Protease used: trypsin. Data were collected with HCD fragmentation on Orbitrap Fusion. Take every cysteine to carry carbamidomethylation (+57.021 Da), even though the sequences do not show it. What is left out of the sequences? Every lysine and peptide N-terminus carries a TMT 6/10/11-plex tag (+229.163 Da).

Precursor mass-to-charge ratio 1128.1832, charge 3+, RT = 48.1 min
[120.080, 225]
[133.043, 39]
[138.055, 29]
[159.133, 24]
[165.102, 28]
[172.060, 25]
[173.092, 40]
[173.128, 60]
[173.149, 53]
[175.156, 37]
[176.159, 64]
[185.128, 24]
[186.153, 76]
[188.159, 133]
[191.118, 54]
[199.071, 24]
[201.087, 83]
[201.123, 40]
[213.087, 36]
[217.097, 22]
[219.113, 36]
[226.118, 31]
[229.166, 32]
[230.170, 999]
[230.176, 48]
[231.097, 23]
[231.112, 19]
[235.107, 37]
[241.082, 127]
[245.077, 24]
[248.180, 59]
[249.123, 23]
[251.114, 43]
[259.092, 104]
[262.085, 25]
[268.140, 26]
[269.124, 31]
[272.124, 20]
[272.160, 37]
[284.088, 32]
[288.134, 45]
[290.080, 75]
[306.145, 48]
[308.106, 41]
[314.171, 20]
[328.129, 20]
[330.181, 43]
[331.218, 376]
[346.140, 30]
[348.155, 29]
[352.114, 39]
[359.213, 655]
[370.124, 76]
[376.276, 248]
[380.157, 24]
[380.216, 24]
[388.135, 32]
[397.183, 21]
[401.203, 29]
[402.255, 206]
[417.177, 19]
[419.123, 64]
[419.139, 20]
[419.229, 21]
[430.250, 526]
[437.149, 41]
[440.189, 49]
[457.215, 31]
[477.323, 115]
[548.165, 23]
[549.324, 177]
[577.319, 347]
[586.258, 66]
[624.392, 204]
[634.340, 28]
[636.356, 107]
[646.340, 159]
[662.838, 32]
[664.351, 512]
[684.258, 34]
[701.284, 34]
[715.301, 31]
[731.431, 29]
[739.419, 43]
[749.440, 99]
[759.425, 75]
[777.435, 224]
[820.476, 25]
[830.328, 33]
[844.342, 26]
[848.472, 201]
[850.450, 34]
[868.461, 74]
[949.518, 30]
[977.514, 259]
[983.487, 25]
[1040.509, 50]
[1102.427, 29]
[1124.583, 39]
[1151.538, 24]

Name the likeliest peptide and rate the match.
EAFSLAEFCEEEEEERQGDEDFTK - 0.99

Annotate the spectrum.
376.276 -> y1, 477.323 -> y2, 624.392 -> y3, 739.419 -> y4, 868.461 -> y5, 983.487 -> y6, 1040.509 -> y7, 662.838 -> y9^2, 359.213 -> b1, 430.250 -> b2, 577.319 -> b3, 664.351 -> b4, 777.435 -> b5, 848.472 -> b6, 977.514 -> b7, 1124.583 -> b8, 850.450 -> y5-H2O, 1151.538 -> y8-NH3, 646.340 -> b4-H2O, 759.425 -> b5-H2O, 331.218 -> a1, 402.255 -> a2, 549.324 -> a3, 636.356 -> a4, 749.440 -> a5, 820.476 -> a6, 949.518 -> a7, 173.092 -> internal AE-CO, 173.128 -> internal SL-CO, 185.128 -> internal LA, 191.118 -> internal AF-CO, 201.087 -> internal AE, 201.123 -> internal SL, 217.097 -> internal FS-H2O, 219.113 -> internal AF, 231.097 -> internal EE-CO, 231.112 -> internal FT-H2O, 235.107 -> internal FS, 241.082 -> internal EE-H2O, 245.077 -> internal DE, 249.123 -> internal FT, 259.092 -> internal EE, 262.085 -> internal CE-CO, 272.160 -> internal SLA, 288.134 -> internal AFS-H2O, 290.080 -> internal CE, 306.145 -> internal AFS, 308.106 -> internal FC, 314.171 -> internal LAE, 348.155 -> internal AEF, 370.124 -> internal EEE-H2O, 388.135 -> internal EEE, 401.203 -> internal SLAE, 419.123 -> internal CEE, 419.139 -> internal EFC-H2O, 419.229 -> internal AFSL, 437.149 -> internal EFC, 457.215 -> internal RQGD, 548.165 -> internal CEEE, 120.080 -> imm F, 133.043 -> imm C(cam), 230.170 -> whole tag

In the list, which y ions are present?
y1, y2, y3, y4, y5, y6, y7 and y9.

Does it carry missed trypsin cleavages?
missed=1; after R16.